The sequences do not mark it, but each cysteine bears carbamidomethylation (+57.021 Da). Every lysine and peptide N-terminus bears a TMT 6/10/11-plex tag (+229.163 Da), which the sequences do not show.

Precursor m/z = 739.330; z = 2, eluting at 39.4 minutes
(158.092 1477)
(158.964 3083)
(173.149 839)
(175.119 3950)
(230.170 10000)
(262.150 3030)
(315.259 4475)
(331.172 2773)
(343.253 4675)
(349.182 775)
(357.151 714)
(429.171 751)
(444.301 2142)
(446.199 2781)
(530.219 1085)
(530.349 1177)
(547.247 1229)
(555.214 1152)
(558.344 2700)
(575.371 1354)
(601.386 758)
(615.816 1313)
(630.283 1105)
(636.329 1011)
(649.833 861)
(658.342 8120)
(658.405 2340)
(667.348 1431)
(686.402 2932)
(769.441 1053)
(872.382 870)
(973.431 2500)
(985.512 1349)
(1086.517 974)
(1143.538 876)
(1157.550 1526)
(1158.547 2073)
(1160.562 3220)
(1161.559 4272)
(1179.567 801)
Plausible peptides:
  ITNQM(+15.99)TDS(+79.97)SR	0.80
  ITNQM(+15.99)T(+79.97)DSSR	0.10
  ITNQM(+15.99)TDSS(+79.97)R	0.10
Same sequence; the site is what is uncertain.
Source protein: Disheveled-associated activator of morphogenesis 1 (DAAM1, Q9Y4D1); Neutral mass: 1476.645 Da
Peak annotations (best match):
(158.092 1477) y1-17
(158.964 3083) unknown
(173.149 839) unknown
(175.119 3950) y1
(230.170 10000) whole tag
(262.150 3030) y2
(315.259 4475) a1
(331.172 2773) y3-98
(343.253 4675) b1
(349.182 775) unknown
(357.151 714) unknown
(429.171 751) unknown
(444.301 2142) b2
(446.199 2781) y4-98
(530.219 1085) unknown
(530.349 1177) a3
(547.247 1229) y5-98
(555.214 1152) unknown
(558.344 2700) b3
(575.371 1354) unknown
(601.386 758) unknown
(615.816 1313) unknown
(630.283 1105) unknown
(636.329 1011) unknown
(649.833 861) unknown
(658.342 8120) unknown
(658.405 2340) a4
(667.348 1431) unknown
(686.402 2932) b4
(769.441 1053) b5-64
(872.382 870) unknown
(973.431 2500) unknown
(985.512 1349) b7-64
(1086.517 974) unknown
(1143.538 876) unknown
(1157.550 1526) unknown
(1158.547 2073) unknown
(1160.562 3220) unknown
(1161.559 4272) unknown
(1179.567 801) unknown

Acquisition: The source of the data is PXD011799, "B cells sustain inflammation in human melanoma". The biological source of the sample is Homo sapiens. Sample conditions: material: EBV-immortalized B cells (peripheral blood and tumor-associated); extract: TiO2 phosphopeptide enrichment; fraction: 9. The proteins were cleaved with trypsin. The instrument was Orbitrap Fusion Lumos, and the fragmentation method was HCD.